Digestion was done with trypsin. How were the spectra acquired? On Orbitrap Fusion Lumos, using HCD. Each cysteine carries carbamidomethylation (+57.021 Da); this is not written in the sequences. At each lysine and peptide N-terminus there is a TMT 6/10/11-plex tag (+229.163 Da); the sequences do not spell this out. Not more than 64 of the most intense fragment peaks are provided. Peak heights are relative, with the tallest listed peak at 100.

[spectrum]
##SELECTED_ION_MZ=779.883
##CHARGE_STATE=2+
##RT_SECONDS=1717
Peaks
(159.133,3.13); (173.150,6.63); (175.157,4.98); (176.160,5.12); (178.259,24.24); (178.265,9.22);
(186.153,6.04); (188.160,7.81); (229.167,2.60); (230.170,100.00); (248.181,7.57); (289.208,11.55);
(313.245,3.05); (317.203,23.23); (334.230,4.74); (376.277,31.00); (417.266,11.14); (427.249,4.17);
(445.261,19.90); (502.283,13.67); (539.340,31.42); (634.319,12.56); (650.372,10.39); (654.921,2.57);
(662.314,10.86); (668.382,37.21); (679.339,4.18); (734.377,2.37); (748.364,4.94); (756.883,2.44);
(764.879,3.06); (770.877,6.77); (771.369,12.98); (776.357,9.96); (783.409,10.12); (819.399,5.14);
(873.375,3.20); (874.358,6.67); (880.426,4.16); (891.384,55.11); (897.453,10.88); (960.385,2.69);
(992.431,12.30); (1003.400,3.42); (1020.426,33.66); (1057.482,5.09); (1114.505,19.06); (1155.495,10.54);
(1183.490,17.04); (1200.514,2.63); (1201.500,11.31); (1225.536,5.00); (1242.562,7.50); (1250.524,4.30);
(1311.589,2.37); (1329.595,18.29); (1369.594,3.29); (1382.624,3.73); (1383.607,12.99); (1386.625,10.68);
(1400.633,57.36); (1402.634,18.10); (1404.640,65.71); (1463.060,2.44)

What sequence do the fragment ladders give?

The precursor's neutral mass is 1557.751 Da, given m/z 779.883 and charge 2+.

y-ion ladder, read starting at the C-terminus, from H2O plus a proton (19.018):
y1 376.277: +357.259 = K(+229.16)
y2 539.340: +163.063 = Y
y3 668.382: +129.042 = E
y4 783.409: +115.027 = D
y5 897.453: +114.044 = N
y6 1057.482: +160.029 = C(+57.02)
y7 1114.505: +57.023 = G
y8 1242.562: +128.057 = Q
From the final y ion to the full peptide (MH+): 316.20 = S with the terminal +229.16

For the b series, read from the N-terminus and start from a proton (1.007):
b1 317.203: +316.196 = S with the terminal +229.16
b2 445.261: +128.058 = Q
b3 502.283: +57.022 = G
b4 662.314: +160.031 = C(+57.02)
b5 776.357: +114.043 = N
b6 891.384: +115.027 = D
b7 1020.426: +129.042 = E
b8 1183.490: +163.064 = Y
MH+ less water exceeds the last b ion by 357.26, corresponding to K(+229.16)

This spectrum was matched to SQGCNDEYK, which has a computed mass of 1557.750 Da.

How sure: 0.99
Fragment matches: y1 (376.277) | y2 (539.340) | y3 (668.382) | y4 (783.409) | y5 (897.453) | y6 (1057.482) | y7 (1114.505) | y8 (1242.562) | b1 (317.203) | b2 (445.261) | b3 (502.283) | b4 (662.314) | b5 (776.357) | b6 (891.384) | b7 (1020.426) | b8 (1183.490) | y3-H2O (650.372) | y5-NH3 (880.426) | y8-NH3 (1225.536) | b2-H2O (427.249) | b6-H2O (873.375) | b6-NH3 (874.358) | b7-NH3 (1003.400) | a1 (289.208) | a2 (417.266) | a4 (634.319) | a5 (748.364) | a7 (992.431) | a8 (1155.495) | precursor-H2O++ (770.877) | precursor-NH3++ (771.369) | tag ion (230.170)